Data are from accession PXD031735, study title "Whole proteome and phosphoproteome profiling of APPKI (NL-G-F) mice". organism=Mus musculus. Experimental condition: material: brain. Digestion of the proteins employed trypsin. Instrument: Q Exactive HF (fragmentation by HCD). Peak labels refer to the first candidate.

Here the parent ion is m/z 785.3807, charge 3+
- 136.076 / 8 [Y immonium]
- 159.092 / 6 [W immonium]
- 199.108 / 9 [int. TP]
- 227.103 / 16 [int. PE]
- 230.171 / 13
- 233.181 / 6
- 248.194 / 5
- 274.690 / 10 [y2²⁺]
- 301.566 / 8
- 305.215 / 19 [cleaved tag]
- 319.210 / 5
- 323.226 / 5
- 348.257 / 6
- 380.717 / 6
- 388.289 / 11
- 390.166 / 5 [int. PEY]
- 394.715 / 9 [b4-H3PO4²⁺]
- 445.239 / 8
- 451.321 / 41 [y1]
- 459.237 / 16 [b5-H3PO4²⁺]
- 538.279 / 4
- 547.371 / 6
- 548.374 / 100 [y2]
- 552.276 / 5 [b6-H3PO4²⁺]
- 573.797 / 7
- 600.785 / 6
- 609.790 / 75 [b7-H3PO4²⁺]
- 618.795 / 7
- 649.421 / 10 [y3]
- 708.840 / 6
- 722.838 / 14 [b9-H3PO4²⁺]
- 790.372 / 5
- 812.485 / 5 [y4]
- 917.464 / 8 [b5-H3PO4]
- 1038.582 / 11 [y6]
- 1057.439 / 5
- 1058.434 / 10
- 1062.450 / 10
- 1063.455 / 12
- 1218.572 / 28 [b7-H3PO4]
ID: (tmtpro)-S(ph)REEEWDPEYTPK(tmtpro) (prob. 95%)
Molecular formula: C89[13C]14H155N20[15N]4O36P | Calculated mass: 2353.1125 Da | Matched intensity: 72% | Bond coverage: 5 of 12 | Organism: Mus musculus | Observed mass: 2353.120 Da | Order not shown by the fragments: S1-D7, P8-E9